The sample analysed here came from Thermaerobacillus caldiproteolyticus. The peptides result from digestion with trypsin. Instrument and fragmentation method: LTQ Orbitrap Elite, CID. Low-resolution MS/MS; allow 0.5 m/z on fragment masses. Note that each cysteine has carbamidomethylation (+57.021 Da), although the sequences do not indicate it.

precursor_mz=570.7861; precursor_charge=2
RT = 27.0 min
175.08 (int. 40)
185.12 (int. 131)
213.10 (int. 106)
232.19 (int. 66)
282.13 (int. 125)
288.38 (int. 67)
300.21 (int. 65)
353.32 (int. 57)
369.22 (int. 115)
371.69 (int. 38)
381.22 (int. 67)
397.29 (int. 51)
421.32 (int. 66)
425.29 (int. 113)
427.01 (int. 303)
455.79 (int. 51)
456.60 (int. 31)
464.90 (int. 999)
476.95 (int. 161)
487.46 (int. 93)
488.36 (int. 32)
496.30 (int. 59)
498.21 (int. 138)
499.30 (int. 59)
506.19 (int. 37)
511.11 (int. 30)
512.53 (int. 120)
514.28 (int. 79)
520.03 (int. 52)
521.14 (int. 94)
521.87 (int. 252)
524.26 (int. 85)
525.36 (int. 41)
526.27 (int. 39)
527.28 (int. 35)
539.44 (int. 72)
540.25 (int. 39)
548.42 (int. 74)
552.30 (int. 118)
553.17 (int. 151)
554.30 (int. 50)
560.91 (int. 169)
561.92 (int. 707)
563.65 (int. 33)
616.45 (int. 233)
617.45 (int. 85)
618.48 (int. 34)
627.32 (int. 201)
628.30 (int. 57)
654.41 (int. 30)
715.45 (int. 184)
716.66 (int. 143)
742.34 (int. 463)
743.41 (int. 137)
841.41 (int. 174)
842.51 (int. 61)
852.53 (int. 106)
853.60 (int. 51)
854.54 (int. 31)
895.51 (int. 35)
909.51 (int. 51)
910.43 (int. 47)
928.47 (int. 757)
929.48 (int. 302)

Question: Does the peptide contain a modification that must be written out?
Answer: No reportable modification.

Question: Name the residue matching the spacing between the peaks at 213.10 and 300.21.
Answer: A difference of 87.11 is observed; it matches serine (S), residue mass 87.03.

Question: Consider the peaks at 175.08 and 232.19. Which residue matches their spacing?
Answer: The gap comes to 57.11. The residue that fits is glycine (G), residue mass 57.02.

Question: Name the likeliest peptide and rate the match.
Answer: VLSVDEEHGR [near certain, 99%]

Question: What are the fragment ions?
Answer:
y1: 175.08
y2: 232.19
y3: 369.22
y4: 498.21
y5: 627.32
y6: 742.34
y6^2: 371.69
y7: 841.41
y7^2: 421.32
y8: 928.47
y8^2: 464.90
b2: 213.10
b3: 300.21
b5: 514.28
b8: 909.51
b3-H2O: 282.13
b4-H2O: 381.22
b5-H2O: 496.30
a2: 185.12
precursor-H2O^2: 561.92
y4 13C: 499.30
y5 13C: 628.30
y6 13C: 743.41
y7 13C: 842.51
y8 13C: 929.48